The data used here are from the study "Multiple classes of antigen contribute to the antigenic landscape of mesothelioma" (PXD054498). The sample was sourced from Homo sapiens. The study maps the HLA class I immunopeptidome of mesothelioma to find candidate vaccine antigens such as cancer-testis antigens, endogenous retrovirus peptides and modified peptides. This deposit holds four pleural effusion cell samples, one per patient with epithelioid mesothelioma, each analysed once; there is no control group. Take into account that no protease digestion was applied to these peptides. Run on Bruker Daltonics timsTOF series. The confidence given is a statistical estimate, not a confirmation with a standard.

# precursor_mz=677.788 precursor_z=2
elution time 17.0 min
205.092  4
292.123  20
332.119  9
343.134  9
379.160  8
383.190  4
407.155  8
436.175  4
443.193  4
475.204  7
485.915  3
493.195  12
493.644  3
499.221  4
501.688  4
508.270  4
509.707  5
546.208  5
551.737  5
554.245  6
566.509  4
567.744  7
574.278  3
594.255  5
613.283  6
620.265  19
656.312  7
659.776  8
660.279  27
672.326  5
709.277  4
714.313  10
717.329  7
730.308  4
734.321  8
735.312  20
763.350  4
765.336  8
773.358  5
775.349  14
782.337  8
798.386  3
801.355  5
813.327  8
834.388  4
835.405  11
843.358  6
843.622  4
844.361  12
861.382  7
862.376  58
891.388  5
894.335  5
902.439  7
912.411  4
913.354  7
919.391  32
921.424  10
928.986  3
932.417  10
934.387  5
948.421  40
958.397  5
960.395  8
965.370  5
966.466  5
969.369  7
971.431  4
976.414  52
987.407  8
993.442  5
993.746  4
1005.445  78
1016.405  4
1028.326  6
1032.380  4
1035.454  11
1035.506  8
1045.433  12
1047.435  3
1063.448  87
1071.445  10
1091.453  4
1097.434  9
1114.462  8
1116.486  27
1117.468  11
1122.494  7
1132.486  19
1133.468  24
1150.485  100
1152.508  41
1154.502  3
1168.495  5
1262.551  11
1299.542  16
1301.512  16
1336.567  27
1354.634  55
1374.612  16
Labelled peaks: y1 205.092, y2 292.123, b3-H2O 332.119, y3 379.160, b4 407.155, y4 436.175, y5-H2O 475.204, y5 493.195, y11-H2O^2+ 567.744, b6 620.265, b7 734.321, y7 735.312, a8 834.388, b8-H2O 844.361, b8 862.376, y8 891.388, b9 919.391, y9 948.421, b10-H2O 958.397, b10 976.414, y10-H2O 987.407, y10 1005.445, a11 1035.454, b11-H2O 1045.433, b11 1063.448, a12 1122.494, b12-H2O 1132.486, b12-NH3 1133.468, b12 1150.485, y11 1152.508
Rank 1: DSFGGRNQGGSSW, 0.99
Elemental formula: C56H79N19O21; Share of listed intensity explained: 56%; Backbone bonds with an ion: 11 of 12; Source protein: DBIRD complex subunit ZNF326 (ZNF326, Q5BKZ1); Stretches of unproven order: D1-S2